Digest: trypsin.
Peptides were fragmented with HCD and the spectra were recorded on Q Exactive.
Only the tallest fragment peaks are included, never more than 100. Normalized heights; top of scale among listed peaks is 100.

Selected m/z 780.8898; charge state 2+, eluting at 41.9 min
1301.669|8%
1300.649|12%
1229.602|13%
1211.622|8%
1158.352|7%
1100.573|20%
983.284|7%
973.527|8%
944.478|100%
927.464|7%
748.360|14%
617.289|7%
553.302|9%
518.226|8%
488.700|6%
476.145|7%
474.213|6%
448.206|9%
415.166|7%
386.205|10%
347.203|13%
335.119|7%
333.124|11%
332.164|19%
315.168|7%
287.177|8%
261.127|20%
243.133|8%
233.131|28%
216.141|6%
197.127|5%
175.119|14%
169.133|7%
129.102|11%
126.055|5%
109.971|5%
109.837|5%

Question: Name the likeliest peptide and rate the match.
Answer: M[+15.9949]LAEGVPVGAGTDATR
Probability correct: 0.99

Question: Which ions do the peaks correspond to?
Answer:
175.119,y_1 +R
347.203,y_3 +AT
748.360,y_8
944.478,y_10 +PV
1100.573,y_12 +GV
1229.602,y_13 +E
1300.649,y_14 +A
261.127,b_2 +M[+15.9949]L
332.164,b_3 +A
518.226,b_5 +EG
617.289,b_6 +V
927.464,y_10-NH3
197.127,b_2-CH4SO
233.131,a_2

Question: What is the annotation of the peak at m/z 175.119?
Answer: The ion observed at m/z 175.119 is y_1. It represents the last residue (R), charge 1+.